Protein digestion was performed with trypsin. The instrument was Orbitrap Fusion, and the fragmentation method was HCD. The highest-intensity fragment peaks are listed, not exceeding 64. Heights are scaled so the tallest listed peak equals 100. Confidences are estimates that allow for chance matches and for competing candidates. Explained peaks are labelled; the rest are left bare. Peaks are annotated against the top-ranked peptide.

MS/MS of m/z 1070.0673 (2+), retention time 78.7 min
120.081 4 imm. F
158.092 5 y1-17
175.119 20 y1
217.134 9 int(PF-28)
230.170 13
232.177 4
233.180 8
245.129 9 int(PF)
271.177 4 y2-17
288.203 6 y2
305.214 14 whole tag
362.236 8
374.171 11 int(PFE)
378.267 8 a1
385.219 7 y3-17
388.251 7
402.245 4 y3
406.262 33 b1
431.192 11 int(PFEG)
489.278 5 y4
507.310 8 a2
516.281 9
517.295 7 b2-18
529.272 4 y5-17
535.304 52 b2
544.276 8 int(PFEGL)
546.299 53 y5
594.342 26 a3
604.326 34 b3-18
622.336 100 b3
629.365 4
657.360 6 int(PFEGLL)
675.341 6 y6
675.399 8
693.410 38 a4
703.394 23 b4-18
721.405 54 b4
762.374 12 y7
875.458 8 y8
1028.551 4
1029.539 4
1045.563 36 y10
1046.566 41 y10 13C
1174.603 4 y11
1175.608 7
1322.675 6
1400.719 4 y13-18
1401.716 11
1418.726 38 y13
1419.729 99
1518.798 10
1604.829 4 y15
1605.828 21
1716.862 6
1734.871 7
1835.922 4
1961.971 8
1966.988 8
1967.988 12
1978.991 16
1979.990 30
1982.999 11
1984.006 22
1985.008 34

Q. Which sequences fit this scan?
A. [TMTpro]-TESVPFEGLLSEGSNIR, 0.99

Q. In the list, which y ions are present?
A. y1, y2, y3, y4, y5, y6, y7, y8, y10, y11, y13 and y15.

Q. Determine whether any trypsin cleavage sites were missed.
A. Missed sites: 0.